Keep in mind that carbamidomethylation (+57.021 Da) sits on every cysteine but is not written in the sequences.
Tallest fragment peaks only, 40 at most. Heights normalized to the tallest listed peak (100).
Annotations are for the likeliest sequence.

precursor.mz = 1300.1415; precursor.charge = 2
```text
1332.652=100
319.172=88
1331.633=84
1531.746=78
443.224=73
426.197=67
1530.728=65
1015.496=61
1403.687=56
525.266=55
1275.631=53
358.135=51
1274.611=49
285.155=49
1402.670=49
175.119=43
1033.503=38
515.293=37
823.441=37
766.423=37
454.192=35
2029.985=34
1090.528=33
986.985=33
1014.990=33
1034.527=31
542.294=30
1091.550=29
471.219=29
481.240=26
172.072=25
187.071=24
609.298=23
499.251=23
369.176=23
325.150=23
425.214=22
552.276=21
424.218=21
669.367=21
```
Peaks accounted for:
175.119 y1+ +R
319.172 y3+ +GS
515.293 y5+ +PV
669.367 y7+ +PG
766.423 y8+ +P
823.441 y9+ +G
1034.527 y11+ +PN
1091.550 y12+ +G
1275.631 y14+ +PS
1332.652 y15+ +G
1403.687 y16+ +A
1531.746 y18+ +GA
986.985 y23++
2029.985 y24+ +G
1015.496 y24++
187.071 b2+ +GE
358.135 b4+ +NG
471.219 b5+ +I
454.192 b5-NH3+
552.276 b6-H2O+
609.298 b7-H2O+
443.224 a5+
172.072 NG internal
285.155 NGI internal
499.251 PTGSVG internal
Ranking:
#1 GENGIVGPTGSVGAAGPSGPNGPPGPVGSR, near certain
Calculated mass: 2598.2786 Da | Mass error: -3.9 ppm | Share of listed intensity explained: 64% | Backbone bonds with an ion: 17 of 29 | From protein: Collagen alpha-2(I) chain (Col1a2, Q01149) | Residues the ladder does not order: G1-E2, N3-G4, P8-V12, G13-A14, P17-S18, P20-N21, P24-G25, P26-V27, G28-S29

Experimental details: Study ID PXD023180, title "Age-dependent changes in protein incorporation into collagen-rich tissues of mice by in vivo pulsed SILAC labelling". The sample was obtained from Mus musculus. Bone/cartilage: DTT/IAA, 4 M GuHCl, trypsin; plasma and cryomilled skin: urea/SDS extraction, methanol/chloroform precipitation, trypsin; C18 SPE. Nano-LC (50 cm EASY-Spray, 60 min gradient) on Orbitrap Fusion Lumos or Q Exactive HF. Recorded for this sample: treatment: pulsed SILAC heavy lysine diet. Digestion of the proteins employed trypsin. Ions fragmented via HCD.